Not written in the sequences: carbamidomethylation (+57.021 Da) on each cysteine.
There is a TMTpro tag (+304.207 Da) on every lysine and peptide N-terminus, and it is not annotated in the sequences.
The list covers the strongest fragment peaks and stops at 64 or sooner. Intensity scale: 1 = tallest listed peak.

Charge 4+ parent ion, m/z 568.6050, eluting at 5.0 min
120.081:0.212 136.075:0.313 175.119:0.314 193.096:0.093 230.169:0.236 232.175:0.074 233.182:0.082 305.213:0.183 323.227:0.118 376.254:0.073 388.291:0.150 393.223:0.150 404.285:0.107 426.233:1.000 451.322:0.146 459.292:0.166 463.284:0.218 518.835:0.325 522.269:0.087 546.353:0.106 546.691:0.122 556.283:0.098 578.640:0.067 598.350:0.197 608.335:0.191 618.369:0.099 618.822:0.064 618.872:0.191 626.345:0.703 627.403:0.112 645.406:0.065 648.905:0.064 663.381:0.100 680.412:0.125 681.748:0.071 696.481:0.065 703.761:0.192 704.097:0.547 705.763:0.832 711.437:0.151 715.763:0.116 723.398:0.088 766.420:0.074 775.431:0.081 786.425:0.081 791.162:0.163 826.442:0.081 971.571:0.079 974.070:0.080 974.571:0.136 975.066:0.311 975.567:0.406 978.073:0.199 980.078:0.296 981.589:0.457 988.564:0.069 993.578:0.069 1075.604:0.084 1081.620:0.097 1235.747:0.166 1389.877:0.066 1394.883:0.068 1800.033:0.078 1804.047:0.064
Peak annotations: 175.119: y1 +R; 393.223: y3 +AF; 522.269: y4 +E; 1235.747: y8; 618.369: y8^2; 404.285: b1 +V; 518.835: b4^2 +KAE; 546.353: b7^3 +PAK; 120.081: F immonium; 305.213: intact tag; 546.691: b7^3 iso1
Possible peptides:
1) VKAEPAKIEAFR	90%
Precursor mass error: -1.0 ppm; Matched intensity: 16%; Backbone bonds with an ion: 6 of 11; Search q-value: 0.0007; From protein: Phosphoglycerate kinase 1 (PGK1, P00558); Observed mass: 2270.391 Da; Order taken from the database: K2-E4, P5-K7, A10-F11

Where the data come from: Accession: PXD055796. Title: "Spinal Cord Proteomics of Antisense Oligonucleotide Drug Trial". Taxonomy: Homo sapiens. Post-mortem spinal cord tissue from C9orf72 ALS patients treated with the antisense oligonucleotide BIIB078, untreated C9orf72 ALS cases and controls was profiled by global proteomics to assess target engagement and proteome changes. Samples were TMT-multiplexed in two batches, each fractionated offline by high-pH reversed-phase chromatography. Digestion: trypsin. Tandem mass spectra were obtained on Orbitrap Astral by means of HCD fragmentation.